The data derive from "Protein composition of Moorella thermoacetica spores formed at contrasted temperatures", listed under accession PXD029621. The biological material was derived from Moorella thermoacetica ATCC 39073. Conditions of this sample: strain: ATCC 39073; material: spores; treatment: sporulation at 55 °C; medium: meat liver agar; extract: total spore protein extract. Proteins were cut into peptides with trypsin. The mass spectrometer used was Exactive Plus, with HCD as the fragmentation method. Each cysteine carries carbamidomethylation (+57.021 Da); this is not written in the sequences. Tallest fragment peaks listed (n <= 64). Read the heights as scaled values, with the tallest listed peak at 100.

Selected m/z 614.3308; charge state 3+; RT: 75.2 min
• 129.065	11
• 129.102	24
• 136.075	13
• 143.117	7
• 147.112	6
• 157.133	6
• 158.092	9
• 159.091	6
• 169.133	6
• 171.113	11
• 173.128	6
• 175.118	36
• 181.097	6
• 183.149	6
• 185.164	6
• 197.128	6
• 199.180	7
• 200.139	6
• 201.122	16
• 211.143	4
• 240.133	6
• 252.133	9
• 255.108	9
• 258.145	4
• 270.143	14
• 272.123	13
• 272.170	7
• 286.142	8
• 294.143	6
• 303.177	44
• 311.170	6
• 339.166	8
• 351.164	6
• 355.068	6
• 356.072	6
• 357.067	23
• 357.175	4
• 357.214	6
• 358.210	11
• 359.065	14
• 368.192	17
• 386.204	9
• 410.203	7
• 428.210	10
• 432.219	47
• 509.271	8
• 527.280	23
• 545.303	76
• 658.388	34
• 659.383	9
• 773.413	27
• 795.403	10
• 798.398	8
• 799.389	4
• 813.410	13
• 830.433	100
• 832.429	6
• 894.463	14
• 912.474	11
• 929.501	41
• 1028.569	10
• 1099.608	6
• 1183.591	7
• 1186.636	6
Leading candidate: GAGSLPTASAVVGDIIEGAR
Reliability: very high, 99%
Close rivals: none found
PTMs: none | Mass error: +0.8 ppm | Bonds covered: 13 of 19 | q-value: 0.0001 | Neutral mass: 1839.971 Da
Matched peaks: 175.12 y1, 303.18 y3, 432.22 y4, 545.30 y5, 658.39 y6, 773.41 y7, 830.43 y8, 929.50 y9, 1028.57 y10, 1099.61 y11, 1186.64 y12, 129.07 b2, 386.20 b5, 813.41 b10, 912.47 b11, 1183.59 b14, 255.11 b4-H2O, 368.19 b5-H2O, 795.40 b10-H2O, 894.46 b11-H2O, 158.09 a3, 358.21 a5, 143.12 int(AV-CO), 171.11 int(AV), 173.13 int(SL-CO), 183.15 int(LP-CO), 201.12 int(SL), 211.14 int(LP), 240.13 int(GSL-H2O), 252.13 int(PTA-H2O), 258.15 int(GSL), 270.14 int(PTA), 272.12 int(VGD), 357.18 int(PTAS), 357.21 int(SAVV), 428.21 int(PTASA), 527.28 int(PTASAV)